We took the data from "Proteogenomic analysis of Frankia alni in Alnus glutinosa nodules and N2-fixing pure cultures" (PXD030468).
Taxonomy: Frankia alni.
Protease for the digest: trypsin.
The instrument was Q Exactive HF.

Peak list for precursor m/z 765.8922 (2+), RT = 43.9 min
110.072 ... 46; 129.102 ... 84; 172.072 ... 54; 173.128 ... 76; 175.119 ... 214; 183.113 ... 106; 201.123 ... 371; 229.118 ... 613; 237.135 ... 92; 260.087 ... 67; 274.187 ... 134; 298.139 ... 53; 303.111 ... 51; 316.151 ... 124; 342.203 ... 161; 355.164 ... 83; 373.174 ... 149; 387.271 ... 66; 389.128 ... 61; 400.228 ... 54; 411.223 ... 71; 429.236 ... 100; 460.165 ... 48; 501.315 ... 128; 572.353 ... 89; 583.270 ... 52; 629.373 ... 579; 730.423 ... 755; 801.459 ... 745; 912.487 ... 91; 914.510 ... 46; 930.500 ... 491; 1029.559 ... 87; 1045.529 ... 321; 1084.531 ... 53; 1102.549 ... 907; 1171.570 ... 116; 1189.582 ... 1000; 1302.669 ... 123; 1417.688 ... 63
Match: LDLSGDEATGANIVR
Probability correct: 99%
Also possible: none
Elemental formula: C63H107N19O25
Error: +0.8 ppm
Explained intensity: 90%
Cleavages seen: 14 of 14
Residues the ladder does not order: none
Ion assignments:
175.119,y1+
274.187,y2+
387.271,y3+
501.315,y4+
572.353,y5+
629.373,y6+
730.423,y7+
801.459,y8+
930.500,y9+
1045.529,y10+
1102.549,y11+
1189.582,y12+
1302.669,y13+
1417.688,y14+
229.118,b2+
342.203,b3+
429.236,b4+
912.487,y9-H2O+
1084.531,y11-H2O+
1171.570,y12-H2O+
411.223,b4-H2O+
583.270,b6-H2O+
201.123,a2+
260.087,internal-SGD
298.139,internal-DLS-H2O
316.151,internal-DLS
373.174,internal-DLSG
389.128,internal-SGDE